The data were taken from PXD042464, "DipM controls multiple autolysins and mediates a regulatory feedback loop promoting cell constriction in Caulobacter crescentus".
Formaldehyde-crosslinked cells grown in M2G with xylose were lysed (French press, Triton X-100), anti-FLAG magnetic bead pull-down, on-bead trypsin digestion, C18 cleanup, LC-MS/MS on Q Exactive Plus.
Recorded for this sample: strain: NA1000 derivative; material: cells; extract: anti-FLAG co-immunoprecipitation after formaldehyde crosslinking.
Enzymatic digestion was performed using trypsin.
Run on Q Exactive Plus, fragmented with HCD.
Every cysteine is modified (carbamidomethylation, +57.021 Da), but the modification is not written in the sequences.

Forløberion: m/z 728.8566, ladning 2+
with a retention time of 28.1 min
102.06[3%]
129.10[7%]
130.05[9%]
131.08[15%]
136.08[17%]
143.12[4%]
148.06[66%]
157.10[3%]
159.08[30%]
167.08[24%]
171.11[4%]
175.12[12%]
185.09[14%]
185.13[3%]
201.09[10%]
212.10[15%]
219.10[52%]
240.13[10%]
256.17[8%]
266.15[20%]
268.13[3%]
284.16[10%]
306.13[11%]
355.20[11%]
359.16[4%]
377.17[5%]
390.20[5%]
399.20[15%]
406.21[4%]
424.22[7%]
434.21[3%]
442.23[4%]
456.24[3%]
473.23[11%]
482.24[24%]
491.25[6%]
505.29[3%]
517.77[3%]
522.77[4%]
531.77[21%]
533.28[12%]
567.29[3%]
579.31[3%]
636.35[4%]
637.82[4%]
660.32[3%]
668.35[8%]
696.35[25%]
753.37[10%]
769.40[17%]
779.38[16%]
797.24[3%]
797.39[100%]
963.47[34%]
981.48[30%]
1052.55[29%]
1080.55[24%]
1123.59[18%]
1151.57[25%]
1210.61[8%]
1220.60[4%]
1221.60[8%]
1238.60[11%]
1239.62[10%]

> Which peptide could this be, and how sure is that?
RGGYVYTPSVASAE [very high]

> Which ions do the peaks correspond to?
148.06: y1; 219.10: y2; 306.13: y3; 377.17: y4; 660.32: y7; 434.21: b4; 533.28: b5; 696.35: b6; 797.39: b7; 399.20: b7(2+); 981.48: b9; 491.25: b9(2+); 1080.55: b10; 1151.57: b11; 1238.60: b12; 130.05: y1-H2O; 201.09: y2-H2O; 359.16: y4-H2O; 779.38: b7-H2O; 390.20: b7-H2O(2+); 963.47: b9-H2O; 482.24: b9-H2O(2+); 531.77: b10-H2O(2+); 567.29: b11-H2O(2+); 1220.60: b12-H2O; 1221.60: b12-NH3; 505.29: a5; 668.35: a6; 769.40: a7; 1052.55: a10; 1123.59: a11; 131.08: int AS-CO; 143.12: int VA-CO; 157.10: int PS-CO; 159.08: int AS; 167.08: int PS-H2O; 171.11: int VA; 185.09: int PS; 266.15: int PSV-H2O; 284.16: int PSV; 355.20: int PSVA; 442.23: int PSVAS; 102.06: imm E; 136.08: imm Y

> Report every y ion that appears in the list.
y1, y2, y3, y4 and y7.